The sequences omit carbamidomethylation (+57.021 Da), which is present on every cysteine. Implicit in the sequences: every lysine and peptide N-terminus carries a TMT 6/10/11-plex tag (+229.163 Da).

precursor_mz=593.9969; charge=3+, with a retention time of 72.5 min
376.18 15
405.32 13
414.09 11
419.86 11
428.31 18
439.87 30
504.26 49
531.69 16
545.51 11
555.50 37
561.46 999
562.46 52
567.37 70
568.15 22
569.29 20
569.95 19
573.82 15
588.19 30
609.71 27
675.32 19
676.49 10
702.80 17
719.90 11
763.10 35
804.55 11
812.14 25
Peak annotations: 439.87 b(6)-H3PO4++, 504.26 b(7)-H3PO4++, 561.46 precursor-H3PO4+++, 588.19 precursor-H2O+++, 609.71 b(8)++
Rank 1: VVPQRS[Phospho]EIGEK
Certainty: very high, 99%
Mods: phosphorylation on S6 | Calculated mass: 1778.9697 Da | Precursor mass error: -0.5 ppm | Matched intensity: 71% | Bonds covered: 1 of 10 | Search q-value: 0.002 | Source protein: Centrosomal protein of 170 kDa (Cep170, Q6A065) | Organism: Mus musculus | Precursor neutral mass: 1778.969 Da | Order not shown by the fragments: V1-I8, G9-K11

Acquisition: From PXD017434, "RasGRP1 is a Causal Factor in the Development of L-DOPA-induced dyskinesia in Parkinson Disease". In terms of species, the sample is from Mus musculus. Sample details: material: striatum; treatment: L-DOPA; extract: phosphopeptide enrichment (Fe-NTA). enzyme=trypsin. The instrument was Orbitrap Fusion, and the fragmentation method was CID. Fragment tolerance: 0.5 m/z.